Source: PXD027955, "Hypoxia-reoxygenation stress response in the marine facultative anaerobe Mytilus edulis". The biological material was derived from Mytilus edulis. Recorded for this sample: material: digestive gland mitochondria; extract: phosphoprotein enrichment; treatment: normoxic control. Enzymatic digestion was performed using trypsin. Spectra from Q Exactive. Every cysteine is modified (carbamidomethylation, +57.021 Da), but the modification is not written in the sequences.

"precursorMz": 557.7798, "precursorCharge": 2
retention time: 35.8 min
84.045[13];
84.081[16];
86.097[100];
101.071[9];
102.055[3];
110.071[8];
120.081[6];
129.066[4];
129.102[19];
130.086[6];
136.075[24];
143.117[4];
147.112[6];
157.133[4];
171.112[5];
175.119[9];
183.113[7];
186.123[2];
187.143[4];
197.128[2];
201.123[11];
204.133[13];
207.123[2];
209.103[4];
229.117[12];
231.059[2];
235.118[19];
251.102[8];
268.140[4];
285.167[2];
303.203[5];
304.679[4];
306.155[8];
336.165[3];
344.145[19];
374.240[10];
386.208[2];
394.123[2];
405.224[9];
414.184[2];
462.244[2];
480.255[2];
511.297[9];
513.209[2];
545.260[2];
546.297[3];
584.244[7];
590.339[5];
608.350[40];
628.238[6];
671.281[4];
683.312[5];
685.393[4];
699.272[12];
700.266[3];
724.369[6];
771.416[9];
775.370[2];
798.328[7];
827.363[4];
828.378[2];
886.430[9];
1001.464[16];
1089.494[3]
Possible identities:
1. IDDYPHAVGK: near certain
Calculated mass: 1113.5455 Da; Intensity explained: 72%; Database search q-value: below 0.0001; Species: Mytilus edulis; Order not shown by the fragments: none
Fragment annotation:
84.08,imm K-NH3
86.10,imm L/I
110.07,imm H
129.10,y1-H2O+
130.09,y1-NH3+
136.08,imm Y
143.12,internal-AV-CO
147.11,y1+
171.11,internal-AV
186.12,y2-H2O+
201.12,a2+
204.13,y2+
207.12,internal-PH-CO
209.10,internal-HA
229.12,b2+
231.06,internal-DD
235.12,internal-PH
303.20,y3+
304.68,y6++
306.16,internal-PHA
344.15,b3+
374.24,y4+
386.21,y7++
394.12,internal-DDY
405.22,internal-PHAV
462.24,internal-PHAVG
511.30,y5+
513.21,internal-DYPH
608.35,y6+
771.42,y7+
886.43,y8+
1001.46,y9+